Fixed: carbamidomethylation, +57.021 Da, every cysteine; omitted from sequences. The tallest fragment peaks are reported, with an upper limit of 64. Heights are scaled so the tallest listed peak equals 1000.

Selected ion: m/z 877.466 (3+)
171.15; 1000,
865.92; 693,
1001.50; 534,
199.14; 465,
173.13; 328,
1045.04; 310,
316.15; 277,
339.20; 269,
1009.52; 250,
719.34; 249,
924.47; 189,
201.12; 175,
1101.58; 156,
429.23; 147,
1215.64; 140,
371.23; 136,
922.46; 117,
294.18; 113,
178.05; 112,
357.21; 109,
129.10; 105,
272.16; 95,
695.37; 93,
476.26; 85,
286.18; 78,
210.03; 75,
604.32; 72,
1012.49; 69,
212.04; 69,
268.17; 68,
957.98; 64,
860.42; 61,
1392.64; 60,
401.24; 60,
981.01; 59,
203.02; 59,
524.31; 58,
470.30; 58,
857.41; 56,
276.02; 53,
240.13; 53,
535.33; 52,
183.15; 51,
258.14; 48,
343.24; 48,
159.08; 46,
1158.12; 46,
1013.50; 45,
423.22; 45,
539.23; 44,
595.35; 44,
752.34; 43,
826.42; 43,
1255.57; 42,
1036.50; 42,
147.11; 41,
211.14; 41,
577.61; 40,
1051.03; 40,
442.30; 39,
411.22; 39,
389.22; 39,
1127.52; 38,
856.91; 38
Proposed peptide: TVDLLAGLGAERPETANTAQSPYKK
Probability: 90%
Next best: nothing close
Modified residues: none; Share of listed intensity explained: 30%; Bond coverage: 9 of 24; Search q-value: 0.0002; From protein: Trafficking protein particle complex subunit 10 (Trappc10, Q3TLI0); Residues: 419-443; Order taken from the database: T1-V2, G9-S21, P22-K24
Ion assignments:
y1: 147.11
y4++: 268.17
y17++: 924.47
y18++: 981.01
y19++: 1009.52
y20++: 1045.04
y21++: 1101.58
y22++: 1158.12
y23++: 1215.64
b2: 201.12
b3: 316.15
b4: 429.23
y1-H2O: 129.10
b5-H2O: 524.31
b6-H2O: 595.35
a2: 173.13
a4: 401.24
internal-PYK: 389.22

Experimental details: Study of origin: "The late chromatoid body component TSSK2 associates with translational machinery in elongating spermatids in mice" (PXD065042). This one is from Mus musculus. Experimental condition: strain: C57BL/6; material: testis lysate; treatment: anti-TSSK2 immunoprecipitation; extract: co-immunoprecipitation on Protein G beads. Protease for the digest: trypsin. The fragmentation method was HCD, and the measurements were made on Q Exactive HF.